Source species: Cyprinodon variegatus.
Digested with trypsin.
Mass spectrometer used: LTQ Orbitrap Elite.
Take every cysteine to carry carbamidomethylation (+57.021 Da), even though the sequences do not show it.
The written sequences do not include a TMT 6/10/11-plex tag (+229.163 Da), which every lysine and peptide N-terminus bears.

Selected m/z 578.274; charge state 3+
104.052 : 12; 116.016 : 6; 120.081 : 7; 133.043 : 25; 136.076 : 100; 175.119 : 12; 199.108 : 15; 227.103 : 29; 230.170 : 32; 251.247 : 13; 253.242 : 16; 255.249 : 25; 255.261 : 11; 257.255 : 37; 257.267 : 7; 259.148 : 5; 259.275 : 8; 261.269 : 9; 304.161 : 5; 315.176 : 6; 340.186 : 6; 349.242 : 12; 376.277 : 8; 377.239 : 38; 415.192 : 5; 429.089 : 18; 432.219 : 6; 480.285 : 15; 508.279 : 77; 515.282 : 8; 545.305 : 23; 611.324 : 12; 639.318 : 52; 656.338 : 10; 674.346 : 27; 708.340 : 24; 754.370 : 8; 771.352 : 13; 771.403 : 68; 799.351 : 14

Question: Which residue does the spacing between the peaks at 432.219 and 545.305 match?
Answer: gap=113.086; residue=leucine or isoleucine (L/I); residue mass=113.084

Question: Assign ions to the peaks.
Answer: y1 +R = 175.12 | y2 +E = 304.16 | y3 +Q = 432.22 | y4 +I = 545.31 | y5 +E = 674.35 | y6 +P = 771.40 | b1 +F = 377.24 | b2 +M = 508.28 | b3 +M = 639.32 | b4 +C = 799.35 | y3-NH3 = 415.19 | y5-H2O = 656.34 | y6-NH3 = 754.37 | a1 = 349.24 | a2 = 480.29 | a3 = 611.32 | a4 = 771.35 | int PE-CO = 199.11 | int PE = 227.10 | int PEI = 340.19 | imm(M) = 104.05 | imm(F) = 120.08 | imm(C(cam)) = 133.04 | imm(Y) = 136.08 | intact tag = 230.17

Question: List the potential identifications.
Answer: FMMCYPEIQER
Probability correct: 99%

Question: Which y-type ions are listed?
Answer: y1, y2, y3, y4, y5 and y6.

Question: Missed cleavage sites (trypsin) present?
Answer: No.

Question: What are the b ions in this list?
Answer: b1, b2, b3 and b4.

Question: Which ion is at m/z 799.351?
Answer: m/z 799.351 represents b4, namely the first 4 residues (FMMC), charge 1+.